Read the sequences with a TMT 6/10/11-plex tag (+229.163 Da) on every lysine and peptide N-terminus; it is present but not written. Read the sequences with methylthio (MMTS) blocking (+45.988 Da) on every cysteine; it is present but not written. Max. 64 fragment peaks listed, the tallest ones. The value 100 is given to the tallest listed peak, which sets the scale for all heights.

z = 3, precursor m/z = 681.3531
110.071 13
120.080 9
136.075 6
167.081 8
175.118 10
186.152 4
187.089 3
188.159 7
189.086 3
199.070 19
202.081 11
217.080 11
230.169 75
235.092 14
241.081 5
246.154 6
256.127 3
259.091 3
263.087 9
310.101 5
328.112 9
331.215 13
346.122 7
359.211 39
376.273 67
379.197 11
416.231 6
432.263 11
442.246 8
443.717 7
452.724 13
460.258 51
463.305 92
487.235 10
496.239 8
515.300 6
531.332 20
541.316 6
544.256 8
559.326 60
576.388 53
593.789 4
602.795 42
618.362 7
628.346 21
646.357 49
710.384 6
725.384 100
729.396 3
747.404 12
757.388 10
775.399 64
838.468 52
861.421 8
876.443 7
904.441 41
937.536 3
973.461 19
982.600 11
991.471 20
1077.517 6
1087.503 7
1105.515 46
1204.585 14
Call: ETVSEESNVLCLSK, confident, 99%
Chemical formula: C80[13C]8H150N18[15N]2O30S2 | Theoretical neutral mass: 2041.0477 Da | Precursor error: -5.0 ppm | Residues the ladder does not order: none
Peak annotations:
- int(SE-CO), 189.086
- int(SE-H2O), 199.070
- int(SN), 202.081
- int(SE), 217.080
- whole tag, 230.169
- int(LC-CO), 235.092
- int(EE-H2O), 241.081
- int(EE), 259.091
- int(LC), 263.087
- int(SEE-H2O), 328.112
- a1, 331.215
- int(SEE), 346.122
- b1, 359.211
- y1, 376.273
- a2, 432.263
- b2-H2O, 442.246
- b2, 460.258
- y2, 463.305
- a3, 531.332
- b3-H2O, 541.316
- b3, 559.326
- y3, 576.388
- a4, 618.362
- b4-H2O, 628.346
- b4, 646.357
- y4, 725.384
- a5, 747.404
- b5-H2O, 757.388
- b5, 775.399
- y5, 838.468
- a6, 876.443
- b6, 904.441
- y6, 937.536
- b7-H2O, 973.461
- b7, 991.471
- a8, 1077.517
- b8-H2O, 1087.503
- b8, 1105.515
- b9, 1204.585

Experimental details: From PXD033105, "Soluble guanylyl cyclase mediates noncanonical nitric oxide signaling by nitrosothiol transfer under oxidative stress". Species listed for the study: Mus musculus and Rattus norvegicus. Protein digestion was performed with trypsin. What were the spectra measured on? Q Exactive HF.